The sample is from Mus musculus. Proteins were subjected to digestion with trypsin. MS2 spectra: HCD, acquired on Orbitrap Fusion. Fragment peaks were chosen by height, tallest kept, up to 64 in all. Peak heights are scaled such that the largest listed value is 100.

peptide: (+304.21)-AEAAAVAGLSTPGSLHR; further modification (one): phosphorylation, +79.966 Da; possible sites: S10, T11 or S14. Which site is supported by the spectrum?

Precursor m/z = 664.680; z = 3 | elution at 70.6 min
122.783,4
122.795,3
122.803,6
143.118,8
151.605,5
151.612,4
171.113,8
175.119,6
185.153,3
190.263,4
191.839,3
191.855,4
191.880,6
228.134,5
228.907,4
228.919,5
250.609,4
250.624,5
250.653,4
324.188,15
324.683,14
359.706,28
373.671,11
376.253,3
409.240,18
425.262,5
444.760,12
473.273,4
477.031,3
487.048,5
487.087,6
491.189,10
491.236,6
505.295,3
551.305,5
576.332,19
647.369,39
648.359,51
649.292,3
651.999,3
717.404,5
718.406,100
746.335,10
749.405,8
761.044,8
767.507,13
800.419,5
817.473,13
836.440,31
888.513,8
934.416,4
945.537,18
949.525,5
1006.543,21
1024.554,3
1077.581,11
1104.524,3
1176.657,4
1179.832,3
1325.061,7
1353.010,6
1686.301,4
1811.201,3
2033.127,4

(+304.21)-AEAAAVAGLSTPGS(+79.97)LHR, with S14 as the site. The site that agrees with y6(2+) at 373.671 and y6 at 746.335 is S14 and not T11. What is seen for y6(2+) at 373.671 and y6 at 746.335 fits S14 and does not fit S10.

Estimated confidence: near certain
Peak assignments: b5 = 718.406, y6-H3PO4 = 648.359, b4 = 647.369, y8-H3PO4 = 836.440, y10-H3PO4 = 1006.543, b3 = 576.332, b8 = 945.537, y6-H3PO4(2+) = 324.683, b6 = 817.473, y6(2+) = 373.671, y11-H3PO4 = 1077.581, y6 = 746.335, y7-H3PO4 = 749.405, internal-AV-CO = 143.118, b7 = 888.513, internal-AV = 171.113, y1 = 175.119, y5-H3PO4 = 551.305, y9-H3PO4 = 949.525, y3 = 425.262, internal-VAG = 228.134, y8 = 934.416, y12-H3PO4 = 1176.657, y10 = 1104.524, b2 = 505.295, b1 = 376.253